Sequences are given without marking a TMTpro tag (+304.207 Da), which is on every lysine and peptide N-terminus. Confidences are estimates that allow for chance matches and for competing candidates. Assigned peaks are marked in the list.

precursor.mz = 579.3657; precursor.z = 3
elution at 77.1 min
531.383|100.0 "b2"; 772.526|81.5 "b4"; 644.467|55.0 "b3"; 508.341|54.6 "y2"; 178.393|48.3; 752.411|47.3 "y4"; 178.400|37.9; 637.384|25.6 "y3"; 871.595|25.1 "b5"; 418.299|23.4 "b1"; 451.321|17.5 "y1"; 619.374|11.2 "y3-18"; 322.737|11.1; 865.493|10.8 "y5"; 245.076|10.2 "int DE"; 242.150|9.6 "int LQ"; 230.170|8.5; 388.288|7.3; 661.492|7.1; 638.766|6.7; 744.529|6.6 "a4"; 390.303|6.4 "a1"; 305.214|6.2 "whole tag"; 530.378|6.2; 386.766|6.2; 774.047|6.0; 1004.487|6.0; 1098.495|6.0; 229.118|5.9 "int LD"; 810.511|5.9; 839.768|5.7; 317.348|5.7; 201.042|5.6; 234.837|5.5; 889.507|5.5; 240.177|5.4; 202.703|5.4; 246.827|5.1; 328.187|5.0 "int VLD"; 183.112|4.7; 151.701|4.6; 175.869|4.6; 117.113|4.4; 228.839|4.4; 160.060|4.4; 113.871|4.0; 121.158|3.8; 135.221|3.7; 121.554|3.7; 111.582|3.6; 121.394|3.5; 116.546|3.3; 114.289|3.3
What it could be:
#1 LLLQVLDEGK (confidence 0.99)
PTMs: only the fixed ones; Elemental formula: C67[13C]14H140N14[15N]4O22; Theoretical neutral mass: 1735.0741 Da; Intensity explained: 66%; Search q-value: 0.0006; Order not fixed by the main ion series: none

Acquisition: Sample origin: Saccharomyces cerevisiae. The study profiles proteome and phosphoproteome changes during S-phase progression and mitotic arrest in budding yeast. Triplicate cultures were synchronized in G1 with alpha factor and released into fresh medium (harvested at 30 and 40 min, early and late S-phase) or into nocodazole (harvested at 90 min, mitotic arrest). Samples were multiplexed with TMT isobaric tags. Recorded for this sample: strain: W303; material: cells; genotype: wild type; medium: YEPD (yeast extract, peptone, glucose); method: TMT isobaric labelling. Proteins were digested with trypsin. The experiment used HCD for fragmentation.